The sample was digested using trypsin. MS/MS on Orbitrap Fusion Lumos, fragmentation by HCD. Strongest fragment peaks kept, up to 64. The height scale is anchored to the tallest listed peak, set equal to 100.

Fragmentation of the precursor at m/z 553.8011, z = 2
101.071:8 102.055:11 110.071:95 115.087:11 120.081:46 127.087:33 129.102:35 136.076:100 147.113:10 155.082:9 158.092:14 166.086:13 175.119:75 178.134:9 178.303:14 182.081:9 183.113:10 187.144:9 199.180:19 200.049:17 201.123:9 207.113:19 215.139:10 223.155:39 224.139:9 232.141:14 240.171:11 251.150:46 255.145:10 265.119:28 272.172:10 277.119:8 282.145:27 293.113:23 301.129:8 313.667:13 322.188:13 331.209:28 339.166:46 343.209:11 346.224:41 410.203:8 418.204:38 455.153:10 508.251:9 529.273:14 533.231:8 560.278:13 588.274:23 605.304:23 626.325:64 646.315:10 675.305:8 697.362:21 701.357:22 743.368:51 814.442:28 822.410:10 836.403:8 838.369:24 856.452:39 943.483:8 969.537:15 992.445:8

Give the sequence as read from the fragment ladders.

From precursor m/z 553.8011 and charge 2+, the neutral mass comes to 1105.588 Da.

y ladder as read from the C-terminus, with water plus a proton (19.018) as the base:
y1 175.119: +156.101 = R
y2 232.141: +57.022 = G
y 418.204: +186.063 = a gap that could be W, or A + D, or E + G
y 533.231: +115.027 = D
y 646.315: +113.084 = L/I
y 743.368: +97.053 = P
y 856.452: +113.084 = L/I
y 969.537: +113.085 = L/I
MH+ - last y ion: 137.06 = H

These singly charged ions give only part of the sequence: HLLPLD{186.063}GR. Any L could be I.

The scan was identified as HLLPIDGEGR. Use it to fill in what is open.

Gap 186.063 -> GE (186.064)
The whole peptide comes to 1105.588 Da, against 1105.588 measured.

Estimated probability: 99%
Marked peaks:
175.119: y(1) +R
232.141: y(2) +G
418.204: y(4) +GE
533.231: y(5) +D
646.315: y(6) +I
743.368: y(7) +P
856.452: y(8) +L
969.537: y(9) +L
251.150: b(2) +HL
158.092: y(1)-NH3
346.224: b(3)-H2O
223.155: a(2)
102.055: immonium E
110.071: immonium H